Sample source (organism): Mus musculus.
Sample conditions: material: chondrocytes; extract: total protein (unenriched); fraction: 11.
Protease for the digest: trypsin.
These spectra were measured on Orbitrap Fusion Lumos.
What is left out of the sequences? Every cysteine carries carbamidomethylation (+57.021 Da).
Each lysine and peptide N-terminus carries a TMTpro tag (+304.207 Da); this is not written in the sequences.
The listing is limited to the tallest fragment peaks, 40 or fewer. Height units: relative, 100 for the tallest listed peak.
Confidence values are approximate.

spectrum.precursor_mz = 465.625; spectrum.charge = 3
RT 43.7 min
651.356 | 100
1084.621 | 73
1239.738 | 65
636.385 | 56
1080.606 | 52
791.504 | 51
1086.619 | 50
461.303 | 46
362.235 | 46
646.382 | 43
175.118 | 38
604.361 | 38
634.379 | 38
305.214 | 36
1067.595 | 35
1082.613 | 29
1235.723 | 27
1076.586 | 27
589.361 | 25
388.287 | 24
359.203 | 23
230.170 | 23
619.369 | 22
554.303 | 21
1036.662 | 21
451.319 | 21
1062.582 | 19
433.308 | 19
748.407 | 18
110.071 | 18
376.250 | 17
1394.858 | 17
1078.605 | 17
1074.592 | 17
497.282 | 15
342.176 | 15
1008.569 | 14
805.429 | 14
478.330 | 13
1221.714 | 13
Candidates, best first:
  ALDKPSR, 0.95
Theoretical neutral mass: 1393.8538 Da; Explained intensity: 20%; From protein: Periphilin-1 (Pphln1, Q8K2H1); Protein's organism: Mus musculus; Observed mass: 1393.853 Da; Residues the ladder does not order: L2-D3, P5-S6
What each peak is: 791.504 -> y4+; 175.118 -> y1+; 604.361 -> b3+; 305.214 -> whole tag; 359.203 -> y3+; 1036.662 -> b4+; 376.250 -> b1+; 1394.858 -> prec+; 342.176 -> y3-NH3+